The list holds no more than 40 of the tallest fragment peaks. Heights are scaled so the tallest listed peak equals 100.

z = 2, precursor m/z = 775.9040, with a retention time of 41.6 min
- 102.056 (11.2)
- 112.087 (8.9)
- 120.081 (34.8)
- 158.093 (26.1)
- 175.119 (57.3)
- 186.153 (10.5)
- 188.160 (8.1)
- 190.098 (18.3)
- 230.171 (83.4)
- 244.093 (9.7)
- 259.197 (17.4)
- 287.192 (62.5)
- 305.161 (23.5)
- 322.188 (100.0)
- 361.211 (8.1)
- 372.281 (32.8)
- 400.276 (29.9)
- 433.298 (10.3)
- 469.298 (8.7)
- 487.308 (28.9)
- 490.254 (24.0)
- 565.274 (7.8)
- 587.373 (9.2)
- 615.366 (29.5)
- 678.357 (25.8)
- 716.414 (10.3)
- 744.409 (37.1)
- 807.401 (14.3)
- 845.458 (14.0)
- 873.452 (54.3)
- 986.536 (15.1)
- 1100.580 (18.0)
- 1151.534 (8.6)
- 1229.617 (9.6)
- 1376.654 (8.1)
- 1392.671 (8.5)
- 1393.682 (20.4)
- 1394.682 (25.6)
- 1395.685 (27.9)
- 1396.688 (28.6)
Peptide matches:
  [+229.1629]-GLSQEQ[+0.9840]LNEFR, probability 99%
Molecular formula: C64[13C]4H108N17[15N]O23 | Calculated monoisotopic mass: 1549.7939 Da | Error: -0.3 ppm | Matched intensity: 80% | Backbone bonds with an ion: 10 of 10 | From protein: Alpha-actinin-3 (Actn3, O88990) | Protein positions: 755-765 | Organism: Mus musculus | Residues whose order the peaks leave open: none
Fragment matches:
102.056,imm E
112.087,imm R-17
120.081,imm F
158.093,y1-17
175.119,y1
230.171,whole tag
244.093,int(NE)
259.197,a1
287.192,b1
305.161,y2-17
322.188,y2
372.281,a2
400.276,b2
469.298,b3-18
487.308,b3
565.274,y4
587.373,a4
615.366,b4
678.357,y5
716.414,a5
744.409,b5
807.401,y6
845.458,a6
873.452,b6
986.536,b7
1100.580,b8
1151.534,y9
1229.617,b9

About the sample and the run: This sample is of Mus musculus origin. The sample: strain: C57BL/6 background; material: tibialis anterior muscle; health: mixed: healthy and Duchenne muscular dystrophy models; time: 80 weeks of age; multiplexed genotypes: wild type, mdx, mdx52 (3 mice each); fraction: IEF fraction 33. Enzyme used for proteolysis: trypsin. Peptides were fragmented with HCD and the spectra were recorded on Q Exactive.